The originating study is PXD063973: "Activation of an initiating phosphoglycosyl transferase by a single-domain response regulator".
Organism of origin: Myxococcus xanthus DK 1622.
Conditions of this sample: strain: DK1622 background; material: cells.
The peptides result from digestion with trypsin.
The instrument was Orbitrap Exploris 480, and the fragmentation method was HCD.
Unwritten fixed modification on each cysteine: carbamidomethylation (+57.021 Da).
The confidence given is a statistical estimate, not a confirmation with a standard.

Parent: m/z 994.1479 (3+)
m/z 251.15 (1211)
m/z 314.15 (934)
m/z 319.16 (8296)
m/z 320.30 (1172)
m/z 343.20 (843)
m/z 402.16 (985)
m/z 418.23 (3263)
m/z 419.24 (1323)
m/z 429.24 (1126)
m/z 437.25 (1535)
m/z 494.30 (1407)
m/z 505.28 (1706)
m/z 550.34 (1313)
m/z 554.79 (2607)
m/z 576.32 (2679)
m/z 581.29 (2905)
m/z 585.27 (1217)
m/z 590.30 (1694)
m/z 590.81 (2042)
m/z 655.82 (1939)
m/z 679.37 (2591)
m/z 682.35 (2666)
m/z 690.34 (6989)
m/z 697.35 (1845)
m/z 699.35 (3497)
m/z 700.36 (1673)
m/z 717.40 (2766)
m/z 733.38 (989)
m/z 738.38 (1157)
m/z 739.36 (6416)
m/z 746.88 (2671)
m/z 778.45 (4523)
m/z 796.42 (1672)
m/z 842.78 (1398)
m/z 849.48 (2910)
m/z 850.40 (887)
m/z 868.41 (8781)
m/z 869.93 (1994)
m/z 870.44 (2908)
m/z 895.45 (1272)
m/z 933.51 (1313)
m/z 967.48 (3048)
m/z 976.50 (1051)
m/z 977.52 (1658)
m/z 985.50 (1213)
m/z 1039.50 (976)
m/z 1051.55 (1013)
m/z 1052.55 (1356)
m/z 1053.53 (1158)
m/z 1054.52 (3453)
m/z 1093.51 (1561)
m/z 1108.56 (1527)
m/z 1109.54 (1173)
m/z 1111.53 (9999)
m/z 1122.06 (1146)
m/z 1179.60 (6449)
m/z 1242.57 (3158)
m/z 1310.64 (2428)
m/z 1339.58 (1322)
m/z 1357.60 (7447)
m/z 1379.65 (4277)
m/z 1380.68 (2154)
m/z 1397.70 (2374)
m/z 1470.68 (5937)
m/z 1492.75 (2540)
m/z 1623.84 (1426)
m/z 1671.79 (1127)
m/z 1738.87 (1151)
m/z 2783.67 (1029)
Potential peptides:
  IHSVIEVASDGAMSIIDMGSVEGTYVN[+0.9840]GK, probability 95%
Elemental formula: C127H206N32O46S2
Calculated monoisotopic mass: 2979.4205 Da
Error: +0.4 ppm
Bonds covered: 23 of 28
Species: Myxococcus xanthus
Residues whose order the peaks leave open: I1-H2, S3-V4, S9-D10, N27-K29
Marked peaks:
| m/z | ion |
|---|---|
| 251.15 | b2 |
| 319.16 | y3 |
| 418.23 | y4 |
| 419.24 | b4-H2O |
| 429.24 | internal-SVIE |
| 437.25 | b4 |
| 550.34 | b5 |
| 554.79 | b11(2+) |
| 581.29 | y5 |
| 590.30 | b12(2+) |
| 590.81 | b12(2+) iso1 |
| 655.82 | b13(2+) |
| 679.37 | b6 |
| 682.35 | y6 |
| 690.34 | b14-H2O(2+) |
| 699.35 | b14(2+) |
| 739.36 | y7 |
| 746.88 | b15-H2O(2+) |
| 778.45 | b7 |
| 849.48 | b8 |
| 850.40 | y8-H2O |
| 868.41 | y8 |
| 869.93 | b17(2+) |
| 870.44 | b17(2+) iso1 |
| 967.48 | y9 |
| 1051.55 | b10 |
| 1054.52 | y10 |
| 1093.51 | y11-H2O |
| 1108.56 | b11 |
| 1111.53 | y11 |
| 1179.60 | b12 |
| 1242.57 | y12 |
| 1310.64 | b13 |
| 1339.58 | y13-H2O |
| 1357.60 | y13 |
| 1379.65 | b14-H2O |
| 1470.68 | y14 |
| 1492.75 | b15-H2O |
| 1623.84 | b16 |
| 1738.87 | b17 |